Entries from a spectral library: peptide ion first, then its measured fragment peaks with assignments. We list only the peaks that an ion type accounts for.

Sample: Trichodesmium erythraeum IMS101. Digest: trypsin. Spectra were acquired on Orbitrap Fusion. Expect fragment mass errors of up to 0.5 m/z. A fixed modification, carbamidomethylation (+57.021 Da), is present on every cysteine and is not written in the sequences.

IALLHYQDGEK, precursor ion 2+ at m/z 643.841
#1 mass=147.10 | ab=586 | ion=y1
#2 mass=157.17 | ab=335 | ion=a2
#3 mass=185.19 | ab=999 | ion=b2
#4 mass=298.14 | ab=496 | ion=b3
#5 mass=333.20 | ab=334 | ion=y3
#6 mass=430.16 | ab=340 | ion=y4-H2O
#7 mass=438.70 | ab=466 | ion=y7++
#8 mass=739.30 | ab=689 | ion=y6
#9 mass=876.35 | ab=510 | ion=y7
#10 mass=989.43 | ab=347 | ion=y8
Reliability: confident, 99%

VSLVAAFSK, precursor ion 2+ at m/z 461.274
#1 mass=129.18 | ab=397 | ion=y1-H2O
#2 mass=147.15 | ab=170 | ion=y1
#3 mass=159.13 | ab=445 | ion=a2
#4 mass=187.15 | ab=312 | ion=b2
#5 mass=234.18 | ab=651 | ion=y2
#6 mass=282.20 | ab=300 | ion=b3-H2O
#7 mass=300.19 | ab=162 | ion=b3
#8 mass=381.21 | ab=579 | ion=y3
#9 mass=523.28 | ab=999 | ion=y5
#10 mass=524.29 | ab=348 | ion=y5 isotope
#11 mass=622.34 | ab=793 | ion=y6
#12 mass=623.34 | ab=353 | ion=y6 isotope
#13 mass=735.45 | ab=401 | ion=y7
#14 mass=736.44 | ab=238 | ion=y7 isotope
#15 mass=822.43 | ab=705 | ion=y8
Reliability: confident, 99%

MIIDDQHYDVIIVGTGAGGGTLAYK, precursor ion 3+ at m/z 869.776
#1 mass=217.18 | ab=387 | ion=a2
#2 mass=381.22 | ab=292 | ion=y3
#3 mass=494.30 | ab=243 | ion=y4
#4 mass=566.20 | ab=311 | ion=b9++
#5 mass=709.37 | ab=292 | ion=y7
#6 mass=766.38 | ab=747 | ion=y8
#7 mass=767.46 | ab=347 | ion=y8 isotope
#8 mass=894.41 | ab=433 | ion=y10
#9 mass=1052.42 | ab=582 | ion=y12
#10 mass=1053.52 | ab=425 | ion=y12 isotope
#11 mass=1125.46 | ab=503 | ion=y22++
#12 mass=1131.46 | ab=598 | ion=b9
#13 mass=1132.47 | ab=505 | ion=b9 isotope
#14 mass=1230.47 | ab=999 | ion=b10
#15 mass=1231.50 | ab=870 | ion=b10 isotope
#16 mass=1343.59 | ab=622 | ion=b11
Reliability: confident, 99%